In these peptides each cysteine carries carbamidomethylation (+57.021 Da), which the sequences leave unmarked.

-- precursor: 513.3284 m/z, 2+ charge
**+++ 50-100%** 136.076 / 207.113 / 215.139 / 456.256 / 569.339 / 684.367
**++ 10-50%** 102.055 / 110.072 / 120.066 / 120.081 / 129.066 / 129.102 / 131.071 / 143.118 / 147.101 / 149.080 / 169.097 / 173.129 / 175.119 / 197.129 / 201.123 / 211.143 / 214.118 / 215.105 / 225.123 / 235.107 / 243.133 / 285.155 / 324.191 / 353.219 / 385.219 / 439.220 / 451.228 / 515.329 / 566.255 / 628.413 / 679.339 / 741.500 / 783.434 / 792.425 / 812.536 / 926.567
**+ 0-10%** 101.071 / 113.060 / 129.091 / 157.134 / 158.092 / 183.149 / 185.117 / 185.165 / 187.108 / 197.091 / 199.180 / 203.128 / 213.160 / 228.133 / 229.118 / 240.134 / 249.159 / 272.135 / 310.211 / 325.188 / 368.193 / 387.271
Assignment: VNALLQVIR
Estimated probability: 99%
Modifications: none
Elemental formula: C46H84N14O12
Calculated mass: 1024.6393 Da
Precursor mass error: +2.9 ppm
Backbone bonds with an ion: 6 of 8
Protein match: Uncharacterized protein (CHLRE_12g555950v5, A0A2K3D5V4)
Position in protein: 4495-4503
Residues whose order the peaks leave open: V1-N2, V7-I8
Peak assignments: 175.119 = y1 | 387.271 = y3 | 515.329 = y4 | 628.413 = y5 | 741.500 = y6 | 812.536 = y7 | 214.118 = b2 | 285.155 = b3 | 158.092 = y1-NH3 | 197.091 = b2-NH3 | 101.071 = immonium Q
Probable co-eluting peptide: AYLLDFER/2 at m/z 513.77, with 235.107 = b2 | 451.228 = y3 | 566.255 = y4 | 679.339 = y5 | 792.425 = y6

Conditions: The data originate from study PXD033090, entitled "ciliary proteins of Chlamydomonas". The sample comes from Chlamydomonas reinhardtii. The digestion used trypsin. Measured on Q Exactive HF (HCD).